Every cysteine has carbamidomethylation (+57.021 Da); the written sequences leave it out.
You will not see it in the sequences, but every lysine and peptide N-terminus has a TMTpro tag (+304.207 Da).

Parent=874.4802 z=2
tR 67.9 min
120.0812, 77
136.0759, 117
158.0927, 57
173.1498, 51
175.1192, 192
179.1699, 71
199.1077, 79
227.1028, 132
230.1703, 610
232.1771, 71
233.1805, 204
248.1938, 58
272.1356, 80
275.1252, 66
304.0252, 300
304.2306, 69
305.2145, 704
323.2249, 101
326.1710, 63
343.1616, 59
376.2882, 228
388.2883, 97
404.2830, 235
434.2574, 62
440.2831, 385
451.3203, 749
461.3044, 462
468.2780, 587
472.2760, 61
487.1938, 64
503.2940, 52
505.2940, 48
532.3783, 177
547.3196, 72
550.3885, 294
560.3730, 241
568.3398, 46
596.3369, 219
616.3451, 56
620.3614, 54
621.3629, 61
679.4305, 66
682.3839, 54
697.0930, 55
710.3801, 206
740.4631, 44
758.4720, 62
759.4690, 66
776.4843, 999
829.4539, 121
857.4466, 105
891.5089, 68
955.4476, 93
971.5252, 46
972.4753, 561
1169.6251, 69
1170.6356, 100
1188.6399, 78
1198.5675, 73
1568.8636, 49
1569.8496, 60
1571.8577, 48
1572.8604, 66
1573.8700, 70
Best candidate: YQNFDPEVK (confidence 99%)
PTMs: only the fixed ones
Share of listed intensity explained: 57%
Backbone bonds with an ion: 8 of 8
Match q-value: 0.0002
Protein: Prothrombin (F2, P18292)
Organism: Rattus norvegicus
Precursor neutral mass: 1746.946 Da
Stretches of unproven order: none
Peak assignments:
mz,ion
451.32,y1
550.39,y2
679.43,y3
776.48,y4
891.51,y5
468.28,b1
596.34,b2
710.38,b3
857.45,b4
972.48,b5
1198.57,b7
532.38,y2-H2O
758.47,y4-H2O
955.45,b5-NH3
440.28,a1
568.34,a2
682.38,a3
829.45,a4
199.11,internal PE-CO
227.10,internal PE
326.17,internal PEV
120.08,F immonium
136.08,Y immonium
305.21,intact tag

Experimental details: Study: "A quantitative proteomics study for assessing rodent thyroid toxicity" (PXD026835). Biological source: Rattus norvegicus. Sample details: strain: Wistar (RjHan:WI), male; material: liver; fraction: 1. Proteins were proteolysed with trypsin. Fragmentation: HCD; instrument: Q Exactive HF.